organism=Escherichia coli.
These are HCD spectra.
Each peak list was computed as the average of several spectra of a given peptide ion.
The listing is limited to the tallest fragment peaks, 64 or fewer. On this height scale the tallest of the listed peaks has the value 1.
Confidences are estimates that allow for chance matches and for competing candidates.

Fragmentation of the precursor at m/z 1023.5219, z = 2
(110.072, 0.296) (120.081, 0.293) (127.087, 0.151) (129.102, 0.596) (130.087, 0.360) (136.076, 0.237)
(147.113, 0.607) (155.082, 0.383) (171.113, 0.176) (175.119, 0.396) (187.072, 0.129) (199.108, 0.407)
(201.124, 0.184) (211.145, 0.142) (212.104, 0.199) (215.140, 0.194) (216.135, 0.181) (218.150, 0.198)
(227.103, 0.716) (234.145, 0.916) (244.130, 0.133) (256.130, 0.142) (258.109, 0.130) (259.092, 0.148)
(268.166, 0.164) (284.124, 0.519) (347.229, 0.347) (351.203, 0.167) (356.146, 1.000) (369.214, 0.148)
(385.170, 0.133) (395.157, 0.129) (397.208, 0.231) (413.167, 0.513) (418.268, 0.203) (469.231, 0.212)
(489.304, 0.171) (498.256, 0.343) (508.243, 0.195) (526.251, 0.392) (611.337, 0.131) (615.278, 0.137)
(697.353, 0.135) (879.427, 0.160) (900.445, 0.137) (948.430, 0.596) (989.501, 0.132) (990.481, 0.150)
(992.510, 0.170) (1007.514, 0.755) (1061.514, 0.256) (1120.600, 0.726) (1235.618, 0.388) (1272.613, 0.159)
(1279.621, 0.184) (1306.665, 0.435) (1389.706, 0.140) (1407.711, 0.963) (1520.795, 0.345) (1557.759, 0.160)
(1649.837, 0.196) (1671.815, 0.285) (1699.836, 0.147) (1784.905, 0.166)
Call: LGPEEITADIPNVGEAALSK plus a sodium ion in place of a proton (+21.982 Da), site not determined (near certain)
Species: Escherichia coli
Explained peaks: 127.087 -> internal GP-CO; 129.102 -> y1-H2O+; 130.087 -> y1-NH3+; 147.113 -> y1+; 155.082 -> internal GP; 171.113 -> b2+; 187.072 -> internal GE; 199.108 -> internal PE-CO; 201.124 -> internal LS; 211.145 -> internal IP; 212.104 -> internal PN; 215.140 -> internal IT; 216.135 -> y2-H2O+; 227.103 -> internal PE; 234.145 -> y2+; 258.109 -> internal GEA; 259.092 -> internal EE; 268.166 -> b3+; 284.124 -> internal GPE; 347.229 -> y3+; 356.146 -> internal PEE; 369.214 -> a4+; 397.208 -> b4+; 413.167 -> internal GPEE; 418.268 -> y4+; 469.231 -> internal PEEI; 489.304 -> y5+; 498.256 -> a5+; 508.243 -> b5-H2O+; 526.251 -> b5+; 948.430 -> b9+; 1061.514 -> b10+; 1235.618 -> y12+; 1272.613 -> b12+; 1306.665 -> y13+; 1389.706 -> y14-H2O+; 1407.711 -> y14+; 1520.795 -> y15+; 1649.837 -> y16+